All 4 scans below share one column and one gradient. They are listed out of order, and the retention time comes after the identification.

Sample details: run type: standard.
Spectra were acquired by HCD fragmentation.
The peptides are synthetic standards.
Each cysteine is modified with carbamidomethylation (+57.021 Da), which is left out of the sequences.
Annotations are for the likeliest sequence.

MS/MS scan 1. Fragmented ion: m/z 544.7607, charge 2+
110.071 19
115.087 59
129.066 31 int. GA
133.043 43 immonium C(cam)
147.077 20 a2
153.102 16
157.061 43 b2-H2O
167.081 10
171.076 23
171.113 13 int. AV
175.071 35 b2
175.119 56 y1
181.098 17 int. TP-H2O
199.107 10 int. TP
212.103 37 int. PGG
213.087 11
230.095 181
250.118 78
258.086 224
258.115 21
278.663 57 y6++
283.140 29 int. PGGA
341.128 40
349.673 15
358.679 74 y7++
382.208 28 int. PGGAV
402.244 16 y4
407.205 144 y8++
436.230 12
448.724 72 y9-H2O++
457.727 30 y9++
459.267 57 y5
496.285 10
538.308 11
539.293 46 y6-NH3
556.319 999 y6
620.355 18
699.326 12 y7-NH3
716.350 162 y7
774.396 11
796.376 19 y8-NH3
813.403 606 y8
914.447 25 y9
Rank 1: SSTPCPGGAVR, probability 99%
RT: 16.9 min

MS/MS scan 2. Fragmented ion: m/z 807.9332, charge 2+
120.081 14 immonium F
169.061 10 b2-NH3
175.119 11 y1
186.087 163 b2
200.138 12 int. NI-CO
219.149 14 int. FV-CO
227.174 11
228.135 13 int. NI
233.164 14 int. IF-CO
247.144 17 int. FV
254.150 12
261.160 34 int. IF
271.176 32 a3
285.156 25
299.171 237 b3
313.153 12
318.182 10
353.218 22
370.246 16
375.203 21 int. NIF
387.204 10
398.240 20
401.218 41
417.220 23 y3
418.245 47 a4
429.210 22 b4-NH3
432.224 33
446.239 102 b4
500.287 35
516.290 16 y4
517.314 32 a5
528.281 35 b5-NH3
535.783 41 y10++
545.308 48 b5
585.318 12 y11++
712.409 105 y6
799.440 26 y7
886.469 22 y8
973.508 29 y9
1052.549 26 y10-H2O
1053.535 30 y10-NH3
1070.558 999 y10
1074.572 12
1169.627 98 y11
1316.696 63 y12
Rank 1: ANIFVPSSSPVVNQR, probability 99%
RT: 37.1 min

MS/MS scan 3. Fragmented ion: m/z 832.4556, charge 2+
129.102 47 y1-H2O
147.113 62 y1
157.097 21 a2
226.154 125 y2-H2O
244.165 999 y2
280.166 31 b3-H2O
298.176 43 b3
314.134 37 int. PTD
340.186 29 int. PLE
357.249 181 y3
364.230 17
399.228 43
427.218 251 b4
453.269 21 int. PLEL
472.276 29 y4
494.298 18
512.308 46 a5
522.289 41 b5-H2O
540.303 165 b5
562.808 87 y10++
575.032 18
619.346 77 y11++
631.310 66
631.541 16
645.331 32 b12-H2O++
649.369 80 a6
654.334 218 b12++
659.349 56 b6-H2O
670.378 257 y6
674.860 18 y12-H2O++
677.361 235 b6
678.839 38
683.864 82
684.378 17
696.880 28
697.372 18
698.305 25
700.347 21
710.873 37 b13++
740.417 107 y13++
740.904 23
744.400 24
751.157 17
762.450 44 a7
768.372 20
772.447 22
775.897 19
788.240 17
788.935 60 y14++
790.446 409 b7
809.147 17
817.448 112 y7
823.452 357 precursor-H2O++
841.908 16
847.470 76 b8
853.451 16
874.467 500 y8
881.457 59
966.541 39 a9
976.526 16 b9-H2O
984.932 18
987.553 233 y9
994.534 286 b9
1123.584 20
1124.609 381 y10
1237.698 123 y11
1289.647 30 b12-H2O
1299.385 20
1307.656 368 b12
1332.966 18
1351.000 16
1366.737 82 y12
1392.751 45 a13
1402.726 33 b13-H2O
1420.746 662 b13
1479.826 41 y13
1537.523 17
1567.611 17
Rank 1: SPLELHIGFPTDIPK, probability 99%
RT: 47.8 min

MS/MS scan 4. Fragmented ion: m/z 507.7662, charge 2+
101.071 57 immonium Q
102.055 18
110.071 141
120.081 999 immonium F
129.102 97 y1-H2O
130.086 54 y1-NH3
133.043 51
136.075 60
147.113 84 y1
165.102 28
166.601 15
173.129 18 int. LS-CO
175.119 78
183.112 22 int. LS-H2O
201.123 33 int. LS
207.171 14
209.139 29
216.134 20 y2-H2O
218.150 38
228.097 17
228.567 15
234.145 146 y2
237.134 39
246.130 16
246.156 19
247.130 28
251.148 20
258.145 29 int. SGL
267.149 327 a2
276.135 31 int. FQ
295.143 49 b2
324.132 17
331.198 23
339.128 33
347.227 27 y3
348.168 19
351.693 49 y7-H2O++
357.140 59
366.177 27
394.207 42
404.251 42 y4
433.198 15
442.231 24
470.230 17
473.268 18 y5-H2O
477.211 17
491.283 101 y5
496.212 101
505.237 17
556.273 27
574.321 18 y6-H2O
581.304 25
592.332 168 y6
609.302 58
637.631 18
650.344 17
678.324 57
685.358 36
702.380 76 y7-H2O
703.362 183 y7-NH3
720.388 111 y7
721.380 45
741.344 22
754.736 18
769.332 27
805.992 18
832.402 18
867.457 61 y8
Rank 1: FFQTSGLSK, probability 99%
RT: 30.6 min